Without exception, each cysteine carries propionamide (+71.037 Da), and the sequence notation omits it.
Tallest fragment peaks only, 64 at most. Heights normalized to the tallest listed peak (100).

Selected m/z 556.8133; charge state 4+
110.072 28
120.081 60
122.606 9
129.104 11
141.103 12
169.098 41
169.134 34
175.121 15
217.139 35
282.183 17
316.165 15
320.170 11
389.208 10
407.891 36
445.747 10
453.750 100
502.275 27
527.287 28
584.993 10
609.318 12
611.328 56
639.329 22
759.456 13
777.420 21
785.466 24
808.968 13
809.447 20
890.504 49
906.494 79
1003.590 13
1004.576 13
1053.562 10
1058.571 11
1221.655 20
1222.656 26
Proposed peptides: {"IMNIHPALLPAFPGLHAQQR": "99%"}
Elemental formula: C102H162N30O24S | Mass error: +6.4 ppm | Bond coverage: 11 of 19 | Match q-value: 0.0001 | Observed mass: 2223.224 Da
Ions assigned: 453.75 (y8^2) | 906.49 (y8) | 120.08 (imm F) | 611.33 (y11^2) | 890.50 (b8) | 169.10 (internal PA) | 407.89 (y11^3) | 217.14 (a2) | 110.07 (imm H) | 527.29 (y9^2) | 502.28 (y4) | 1222.66 (y11 M+1) | 639.33 (y5) | 777.42 (b7) | 809.45 (y7) | 1221.66 (y11) | 282.18 (internal PAL) | 175.12 (y1) | 316.17 (internal PAF) | 1003.59 (b9) | 141.10 (internal PA-28) | 609.32 (b5) | 320.17 (y5^2) | 445.75 (b8^2) | 1053.56 (y9) | 389.21 (b7^2) | 584.99 (y16^3)

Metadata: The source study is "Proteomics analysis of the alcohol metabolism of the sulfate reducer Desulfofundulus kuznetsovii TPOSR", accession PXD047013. Sample: Desulfofundulus sp. TPOSR. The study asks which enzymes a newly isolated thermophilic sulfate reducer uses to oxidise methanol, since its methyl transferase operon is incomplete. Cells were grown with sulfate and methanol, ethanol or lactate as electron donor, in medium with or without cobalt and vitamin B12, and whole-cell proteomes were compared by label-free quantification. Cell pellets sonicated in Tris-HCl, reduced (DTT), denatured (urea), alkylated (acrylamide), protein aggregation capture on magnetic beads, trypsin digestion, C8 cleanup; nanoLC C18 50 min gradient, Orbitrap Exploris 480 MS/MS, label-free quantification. Conditions of this sample: strain: TPOSR (DSM 110707); genome: GCF_011393055.1; material: cells; treatment: lactate (20 mM) as electron donor; time: mid-exponential phase. The proteins were cleaved with trypsin. These are HCD spectra acquired on Orbitrap Exploris 480.